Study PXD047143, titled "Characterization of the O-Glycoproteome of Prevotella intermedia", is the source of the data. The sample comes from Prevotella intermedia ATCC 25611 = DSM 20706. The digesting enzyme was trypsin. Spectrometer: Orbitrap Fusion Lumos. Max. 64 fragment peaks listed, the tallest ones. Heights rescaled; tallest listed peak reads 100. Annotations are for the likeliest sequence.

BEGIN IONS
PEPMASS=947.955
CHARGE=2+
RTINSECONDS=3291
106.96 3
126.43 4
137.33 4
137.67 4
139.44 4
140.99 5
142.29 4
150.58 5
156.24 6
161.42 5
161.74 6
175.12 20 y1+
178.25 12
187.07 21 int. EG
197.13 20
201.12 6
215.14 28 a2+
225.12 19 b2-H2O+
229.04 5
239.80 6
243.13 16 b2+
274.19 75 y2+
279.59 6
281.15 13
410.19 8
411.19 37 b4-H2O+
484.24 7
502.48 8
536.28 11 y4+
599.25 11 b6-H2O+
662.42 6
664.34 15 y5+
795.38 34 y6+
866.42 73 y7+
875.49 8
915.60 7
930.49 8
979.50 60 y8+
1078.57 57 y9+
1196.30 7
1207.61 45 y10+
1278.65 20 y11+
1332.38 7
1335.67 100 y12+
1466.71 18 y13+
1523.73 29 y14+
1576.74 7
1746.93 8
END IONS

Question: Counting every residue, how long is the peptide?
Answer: It contains 17 residues.

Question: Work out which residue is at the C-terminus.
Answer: R (arginine).

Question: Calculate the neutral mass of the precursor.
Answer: In daltons, 1893.895, from (m/z − 1.00728) × 2.

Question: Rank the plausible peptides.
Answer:
  ELEGMGAEVLAMQFDVR | very strong, 99%

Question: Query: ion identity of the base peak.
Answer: m/z 1335.67 represents y12+, namely the last 12 residues (GAEVLAMQFDVR), charge 1+.

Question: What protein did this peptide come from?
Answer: NAD(P)-dependent oxidoreductase (CTM62_11975, A0A2D3LA46), residues 46 to 62 (shared; other genes: 5).

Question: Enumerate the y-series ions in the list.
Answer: y1, y2, y4, y5, y6, y7, y8, y9, y10, y11, y12, y13 and y14.

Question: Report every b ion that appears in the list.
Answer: b2.